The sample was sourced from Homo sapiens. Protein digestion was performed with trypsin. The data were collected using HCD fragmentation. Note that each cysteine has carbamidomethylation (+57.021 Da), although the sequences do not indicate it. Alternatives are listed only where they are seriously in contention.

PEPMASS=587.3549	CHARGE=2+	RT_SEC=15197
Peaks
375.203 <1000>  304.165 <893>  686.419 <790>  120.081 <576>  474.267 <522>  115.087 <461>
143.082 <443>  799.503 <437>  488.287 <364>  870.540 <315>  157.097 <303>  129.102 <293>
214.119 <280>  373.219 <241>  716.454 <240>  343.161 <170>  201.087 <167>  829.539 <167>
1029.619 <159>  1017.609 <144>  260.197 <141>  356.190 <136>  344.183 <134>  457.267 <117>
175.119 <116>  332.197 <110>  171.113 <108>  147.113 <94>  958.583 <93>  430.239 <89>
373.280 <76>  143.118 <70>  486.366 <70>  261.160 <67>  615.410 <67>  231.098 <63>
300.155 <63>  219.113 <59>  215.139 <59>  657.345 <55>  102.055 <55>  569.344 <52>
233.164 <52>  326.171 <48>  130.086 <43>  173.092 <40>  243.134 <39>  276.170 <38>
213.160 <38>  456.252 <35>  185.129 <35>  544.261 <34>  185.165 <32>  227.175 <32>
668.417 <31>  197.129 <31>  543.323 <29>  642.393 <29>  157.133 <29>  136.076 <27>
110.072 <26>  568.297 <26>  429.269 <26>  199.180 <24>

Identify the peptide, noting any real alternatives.
[+43.0058]-LFALVLTPTR, 0.99

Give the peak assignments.
immonium F: 120.081
a1: 129.102
b1: 157.097
int AL-CO: 157.133
y1: 175.119
int AL: 185.129
int LV-CO: 185.165
int LT-H2O: 197.129
int LV: 213.160
int LT: 215.139
int FA: 219.113
int TPT: 300.155
b2: 304.165
int FAL: 332.197
y3-NH3: 356.190
y3: 373.219
b3: 375.203
y4-H2O: 456.252
y4: 474.267
b4: 488.287
b5-H2O: 569.344
y6: 686.419
y7: 799.503
y8: 870.540
y9: 1017.609

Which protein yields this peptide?
Probable ATP-dependent RNA helicase DDX47 (DDX47, Q9H0S4), residues 93 to 102.

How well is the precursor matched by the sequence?
That is an error of +3.0 ppm, since the calculated m/z is 587.3531.

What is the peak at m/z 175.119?
m/z 175.119, ion y1, the last residue (R), charge 1+.

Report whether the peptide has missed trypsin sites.
No, none.